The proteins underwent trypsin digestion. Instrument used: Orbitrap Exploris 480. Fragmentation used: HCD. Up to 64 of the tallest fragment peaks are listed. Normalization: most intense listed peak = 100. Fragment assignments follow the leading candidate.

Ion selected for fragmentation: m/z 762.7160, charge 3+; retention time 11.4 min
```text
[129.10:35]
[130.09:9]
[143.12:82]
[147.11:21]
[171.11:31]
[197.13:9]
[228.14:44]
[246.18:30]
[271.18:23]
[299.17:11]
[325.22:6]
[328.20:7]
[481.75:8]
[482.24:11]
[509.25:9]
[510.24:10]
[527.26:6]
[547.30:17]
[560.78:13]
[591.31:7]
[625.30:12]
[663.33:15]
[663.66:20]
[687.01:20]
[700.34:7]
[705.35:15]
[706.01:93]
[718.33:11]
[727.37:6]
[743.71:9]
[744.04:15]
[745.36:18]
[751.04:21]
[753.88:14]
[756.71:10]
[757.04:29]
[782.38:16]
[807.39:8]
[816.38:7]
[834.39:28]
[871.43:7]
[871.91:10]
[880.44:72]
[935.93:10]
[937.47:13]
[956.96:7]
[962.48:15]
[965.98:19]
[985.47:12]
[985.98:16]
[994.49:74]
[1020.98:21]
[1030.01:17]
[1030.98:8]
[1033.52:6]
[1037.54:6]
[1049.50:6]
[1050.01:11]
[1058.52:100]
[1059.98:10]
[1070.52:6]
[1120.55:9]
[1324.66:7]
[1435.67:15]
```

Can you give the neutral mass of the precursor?
Evaluating 3 × (m/z − 1.00728) gives 2285.126 Da.

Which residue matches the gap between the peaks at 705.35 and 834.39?
The match is glutamate (E): gap 129.04, residue mass 129.04.

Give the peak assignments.
129.10: y(1)-H2O; 130.09: y(1)-NH3; 143.12: a(2); 147.11: y(1); 171.11: b(2); 197.13: int(PV); 228.14: b(3); 246.18: y(2); 271.18: a(4); 299.17: b(4); 325.22: int(PVK); 481.75: y(8)^2; 509.25: b(7)-H2O; 510.24: b(7)-NH3; 527.26: b(7); 560.78: y(10)^2; 625.30: y(11)^2; 687.01: y(20)^3; 705.35: y(6); 706.01: y(21)^3; 718.33: y(13)^2; 743.71: y(22)^3; 744.04: y(22)^3 13C; 756.71: prec-H2O^3; 757.04: prec-NH3^3; 782.38: y(14)^2; 816.38: y(7)-H2O; 834.39: y(7); 871.43: y(16)-H2O^2; 880.44: y(16)^2; 937.47: y(17)^2; 962.48: y(8); 965.98: y(18)^2; 985.98: y(19)-NH3^2; 994.49: y(19)^2; 1020.98: b(21)^2; 1030.01: y(20)^2; 1033.52: y(9); 1037.54: b(12); 1049.50: y(21)-H2O^2; 1050.01: y(21)-NH3^2; 1058.52: y(21)^2; 1070.52: b(22)^2; 1120.55: y(10); 1324.66: b(15); 1435.67: y(13)

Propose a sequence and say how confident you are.
GLGAGGNPVKGEESAKENSEEVK (0.99)